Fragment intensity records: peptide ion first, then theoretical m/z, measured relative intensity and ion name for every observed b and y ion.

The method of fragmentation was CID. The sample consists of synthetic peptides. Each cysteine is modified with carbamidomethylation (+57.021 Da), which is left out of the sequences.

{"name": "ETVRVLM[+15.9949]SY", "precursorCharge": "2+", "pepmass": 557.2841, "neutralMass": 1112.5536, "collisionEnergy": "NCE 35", "mass_to_charge": [182.08, 231.10, 269.11, 293.17, 330.17, 416.15, 423.23, 442.24, 466.75, 486.27, 492.76, 529.23, 585.34, 628.30, 698.42, 784.40, 845.45, 883.47, 932.49, 984.52], "height": [431, 15, 605, 60, 33, 417, 43, 8, 1000, 58, 3, 192, 108, 53, 282, 136, 519, 45, 774, 13], "ion": ["y1", "b2", "y2", "b5^2", "b3", "y3", "b7^2", "y7^2", "b8^2", "b4", "y8^2", "y4", "b5", "y5", "b6", "y6", "b7", "y7", "b8", "y8"]}

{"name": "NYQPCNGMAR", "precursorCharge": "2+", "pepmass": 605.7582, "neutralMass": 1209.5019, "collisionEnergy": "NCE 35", "mass_to_charge": [175.12, 246.16, 278.11, 354.65, 377.20, 403.18, 406.17, 434.22, 467.21, 503.22, 548.26, 548.74, 663.26, 708.29, 777.30, 805.34, 834.32, 933.40, 965.36, 1036.40, 1096.47], "height": [5, 13, 75, 13, 6, 27, 305, 17, 131, 6, 101, 101, 6, 15, 16, 1000, 11, 135, 8, 9, 1], "ion": ["y1", "y2", "b2", "y6^2", "y3", "y7^2", "b3", "y4", "y8^2", "b4", "y5", "y9^2", "b5", "y6", "b6", "y7", "b7", "y8", "b8", "b9", "y9"]}

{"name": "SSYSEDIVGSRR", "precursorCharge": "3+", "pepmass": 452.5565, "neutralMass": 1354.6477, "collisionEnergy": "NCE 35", "mass_to_charge": [166.11, 175.07, 175.12, 238.14, 287.67, 331.22, 338.13, 344.22, 401.73, 418.25, 425.17, 466.25, 475.27, 509.77, 554.21, 574.34, 591.30, 634.82, 669.24, 687.43, 782.32, 881.39, 938.41], "height": [1, 70, 70, 2, 2, 1, 8, 43, 12, 1, 11, 43, 1, 207, 1, 1, 1000, 59, 3, 1, 1, 1, 1], "ion": ["y2^2", "b2", "y1", "y4^2", "y5^2", "y2", "b3", "y6^2", "y7^2", "y3", "b4", "y8^2", "y4", "y9^2", "b5", "y5", "y10^2", "y11^2", "b6", "y6", "b7", "b8", "b9"]}

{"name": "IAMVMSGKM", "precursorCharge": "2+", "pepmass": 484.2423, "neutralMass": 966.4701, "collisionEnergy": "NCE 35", "mass_to_charge": [150.06, 185.13, 277.13, 278.15, 316.17, 326.66, 335.17, 392.18, 409.72, 415.24, 422.21, 427.70, 546.28, 553.25, 633.31, 652.32, 690.33, 783.36, 818.43, 854.39], "height": [110, 309, 5, 26, 222, 2, 136, 223, 83, 310, 304, 11, 194, 743, 74, 432, 59, 1000, 492, 156], "ion": ["y1", "b2", "y5^2", "y2", "b3", "y6^2", "y3", "y7^2", "b8^2", "b4", "y4", "y8^2", "b5", "y5", "b6", "y6", "b7", "y7", "b8", "y8"]}

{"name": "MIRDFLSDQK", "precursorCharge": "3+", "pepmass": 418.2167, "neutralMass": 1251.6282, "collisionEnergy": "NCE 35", "mass_to_charge": [138.09, 147.11, 195.60, 201.12, 239.12, 245.13, 258.63, 275.17, 295.66, 332.17, 369.20, 388.71, 390.20, 401.23, 426.71, 432.23, 477.23, 489.74, 504.76, 516.26, 553.77, 561.30, 590.31, 663.33, 737.38, 776.41, 863.44, 978.47], "height": [27, 32, 423, 43, 115, 50, 211, 326, 89, 109, 25, 417, 268, 182, 4, 287, 1000, 528, 381, 60, 71, 638, 101, 255, 23, 62, 139, 2], "ion": ["y2^2", "y1", "y3^2", "b3^2", "y4^2", "b2", "b4^2", "y2", "y5^2", "b5^2", "y6^2", "b6^2", "y3", "b3", "y7^2", "b7^2", "y4", "b8^2", "y8^2", "b4", "b9^2", "y9^2", "y5", "b5", "y6", "b6", "b7", "b8"]}

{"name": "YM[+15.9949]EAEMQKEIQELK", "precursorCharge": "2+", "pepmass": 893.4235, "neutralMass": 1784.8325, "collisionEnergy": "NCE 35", "mass_to_charge": [260.20, 311.11, 389.24, 440.15, 444.26, 508.29, 511.19, 514.21, 517.30, 573.81, 630.38, 635.28, 638.33, 640.23, 673.85, 699.31, 738.37, 759.42, 763.83, 771.27, 811.89, 820.37, 887.52, 899.33, 1015.58, 1027.42, 1146.62, 1156.46, 1269.55, 1275.66, 1346.70, 1397.61, 1475.74, 1526.65, 1622.78, 1639.73], "height": [172, 175, 192, 229, 11, 20, 224, 16, 418, 90, 586, 48, 35, 268, 581, 146, 769, 819, 292, 237, 366, 285, 251, 187, 548, 121, 1000, 343, 529, 555, 452, 257, 326, 447, 28, 168], "ion": ["y2", "b2", "y3", "b3", "y7^2", "y8^2", "b4", "b8^2", "y4", "y9^2", "y5", "b10^2", "y10^2", "b5", "y11^2", "b11^2", "y12^2", "y6", "b12^2", "b6", "y13^2", "b13^2", "y7", "b7", "y8", "b8", "y9", "b9", "b10", "y10", "y11", "b11", "y12", "b12", "y13", "b13"]}

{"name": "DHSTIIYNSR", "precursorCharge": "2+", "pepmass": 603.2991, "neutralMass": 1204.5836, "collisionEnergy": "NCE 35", "mass_to_charge": [175.12, 253.09, 262.15, 334.17, 340.13, 376.19, 383.22, 415.71, 433.74, 441.17, 472.73, 477.26, 516.24, 539.26, 545.79, 554.26, 652.34, 667.34, 765.43, 830.40, 866.47, 944.45, 953.51, 1031.48, 1090.56], "height": [3, 606, 24, 1, 129, 94, 1, 1, 1, 76, 3, 1, 2, 423, 320, 211, 755, 189, 361, 53, 768, 23, 1000, 9, 1], "ion": ["y1", "b2", "y2", "b6^2", "b3", "y3", "y6^2", "b7^2", "y7^2", "b4", "b8^2", "y8^2", "b9^2", "y4", "y9^2", "b5", "y5", "b6", "y6", "b7", "y7", "b8", "y8", "b9", "y9"]}

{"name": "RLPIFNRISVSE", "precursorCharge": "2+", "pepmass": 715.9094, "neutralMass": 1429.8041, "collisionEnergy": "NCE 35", "mass_to_charge": [235.09, 270.19, 334.16, 345.69, 367.25, 371.22, 421.19, 449.27, 476.25, 480.33, 505.82, 532.79, 534.28, 549.33, 581.32, 598.87, 627.40, 637.86, 642.38, 690.38, 741.44, 804.42, 897.54, 951.49, 1010.63, 1064.57, 1097.66, 1161.63, 1196.73, 1274.71, 1283.76], "height": [94, 89, 17, 1, 9, 8, 15, 292, 30, 157, 61, 23, 25, 121, 78, 180, 181, 22, 299, 65, 107, 75, 32, 141, 3, 54, 11, 1000, 6, 337, 3], "ion": ["y2", "b2", "y3", "y6^2", "b3", "b6^2", "y4", "b7^2", "y8^2", "b4", "b8^2", "y9^2", "y5", "b9^2", "y10^2", "b10^2", "b5", "y11^2", "b11^2", "y6", "b6", "y7", "b7", "y8", "b8", "y9", "b9", "y10", "b10", "y11", "b11"]}

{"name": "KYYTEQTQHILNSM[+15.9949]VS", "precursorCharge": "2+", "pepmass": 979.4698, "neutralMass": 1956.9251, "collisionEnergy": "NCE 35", "mass_to_charge": [292.17, 352.15, 439.19, 455.23, 553.23, 556.28, 573.28, 590.28, 646.82, 666.31, 685.32, 701.84, 703.36, 752.36, 760.38, 779.40, 813.38, 914.43, 915.42, 916.46, 1042.48, 1044.51, 1145.56, 1179.54, 1273.62, 1292.63, 1402.66, 1405.71, 1503.71, 1519.75, 1606.79, 1666.77, 1753.82, 1829.84], "height": [39, 95, 151, 297, 219, 176, 16, 115, 83, 458, 435, 44, 346, 193, 155, 338, 523, 485, 509, 1000, 618, 371, 298, 461, 93, 853, 50, 654, 196, 225, 61, 26, 3, 4], "ion": ["b2", "y3", "y4", "b3", "y5", "b4", "y10^2", "b9^2", "b10^2", "y6", "b5", "y12^2", "b11^2", "y13^2", "b12^2", "y7", "b6", "b7", "y15^2", "y8", "b8", "y9", "y10", "b9", "y11", "b10", "y12", "b11", "y13", "b12", "b13", "y14", "b14", "y15"]}

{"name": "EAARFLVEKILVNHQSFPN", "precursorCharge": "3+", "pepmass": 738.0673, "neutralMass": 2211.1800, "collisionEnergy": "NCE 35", "mass_to_charge": [214.62, 230.11, 272.12, 288.15, 377.18, 394.23, 422.19, 428.23, 458.75, 464.21, 522.80, 528.27, 575.29, 579.34, 584.81, 592.27, 635.88, 648.86, 685.41, 688.38, 713.38, 729.33, 742.44, 762.91, 787.45, 810.96, 819.45, 843.37, 874.99, 892.99, 916.49, 918.51, 942.44, 971.04, 992.04, 1006.56, 1040.57, 1042.08, 1044.58, 1055.53, 1157.67, 1168.61, 1270.75, 1296.71, 1369.82, 1425.75, 1483.86, 1524.82, 1620.92], "height": [1, 148, 1, 1, 47, 1, 1, 4, 1, 4, 7, 1, 9, 44, 15, 14, 31, 6, 38, 119, 13, 18, 2, 3, 46, 79, 4, 37, 111, 5, 55, 276, 46, 4, 1000, 2, 11, 8, 23, 33, 4, 12, 2, 2, 4, 1, 2, 1, 1], "ion": ["b4^2", "y2", "b3", "b5^2", "y3", "b7^2", "y7^2", "b4", "b8^2", "y4", "b9^2", "y9^2", "b5", "b10^2", "y10^2", "y5", "b11^2", "y11^2", "b12^2", "b6", "y12^2", "y6", "b13^2", "y13^2", "b7", "b14^2", "y14^2", "y7", "b15^2", "y15^2", "b8", "b16^2", "y8", "y16^2", "b17^2", "y17^2", "b18^2", "y18^2", "b9", "y9", "b10", "y10", "b11", "y11", "b12", "y12", "b13", "y13", "b14"]}

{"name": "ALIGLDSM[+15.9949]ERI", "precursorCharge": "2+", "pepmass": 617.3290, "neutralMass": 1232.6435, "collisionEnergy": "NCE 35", "mass_to_charge": [185.13, 288.20, 298.21, 355.23, 383.67, 417.25, 440.22, 468.32, 468.73, 525.27, 551.78, 564.28, 581.81, 583.34, 651.31, 670.38, 766.34, 817.41, 879.42, 936.45, 946.46, 1049.53, 1102.56, 1162.61], "height": [36, 35, 73, 123, 3, 74, 113, 171, 171, 1000, 486, 51, 31, 79, 174, 25, 498, 52, 144, 643, 39, 111, 15, 1], "ion": ["b2", "y2", "b3", "b4", "y6^2", "y3", "y7^2", "b5", "y8^2", "y9^2", "b10^2", "y4", "y10^2", "b6", "y5", "b7", "y6", "b8", "y7", "y8", "b9", "y9", "b10", "y10"]}

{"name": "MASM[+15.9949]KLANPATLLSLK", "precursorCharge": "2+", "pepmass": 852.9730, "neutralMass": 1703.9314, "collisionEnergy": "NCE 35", "mass_to_charge": [260.20, 290.12, 347.23, 421.77, 432.21, 437.15, 460.31, 514.31, 516.25, 565.25, 573.40, 623.32, 634.90, 674.44, 678.33, 708.42, 723.38, 745.48, 749.37, 751.93, 787.45, 842.53, 863.41, 956.58, 960.46, 1027.61, 1031.50, 1132.55, 1140.70, 1245.63, 1268.79, 1358.72, 1415.83, 1445.75, 1502.86, 1558.83], "height": [19, 32, 127, 6, 12, 111, 90, 16, 15, 216, 101, 39, 69, 139, 341, 231, 131, 110, 299, 453, 179, 752, 191, 610, 49, 1000, 74, 97, 750, 73, 149, 137, 8, 75, 25, 67], "ion": ["y2", "b3", "y3", "y8^2", "b8^2", "b4", "y4", "y10^2", "b10^2", "b5", "y5", "b12^2", "y12^2", "y6", "b6", "y13^2", "b14^2", "y7", "b7", "y14^2", "y15^2", "y8", "b8", "y9", "b9", "y10", "b10", "b11", "y11", "b12", "y12", "b13", "y13", "b14", "y14", "b15"]}

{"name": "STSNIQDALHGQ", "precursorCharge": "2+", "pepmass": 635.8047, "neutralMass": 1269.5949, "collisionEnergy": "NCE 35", "mass_to_charge": [189.09, 204.10, 276.12, 341.16, 384.69, 390.16, 441.23, 454.24, 498.25, 503.25, 525.28, 534.26, 541.76, 562.77, 592.29, 631.30, 640.30, 746.33, 768.36, 817.37, 881.45, 930.45, 995.49, 1067.51, 1082.52, 1124.53], "height": [33, 19, 11, 381, 13, 93, 31, 150, 46, 521, 345, 132, 353, 172, 71, 2, 91, 132, 1000, 51, 220, 160, 158, 74, 232, 64], "ion": ["b2", "y2", "b3", "y3", "y7^2", "b4", "y8^2", "y4", "y9^2", "b5", "y5", "b10^2", "y10^2", "b11^2", "y11^2", "b6", "y6", "b7", "y7", "b8", "y8", "b9", "y9", "b10", "y10", "b11"]}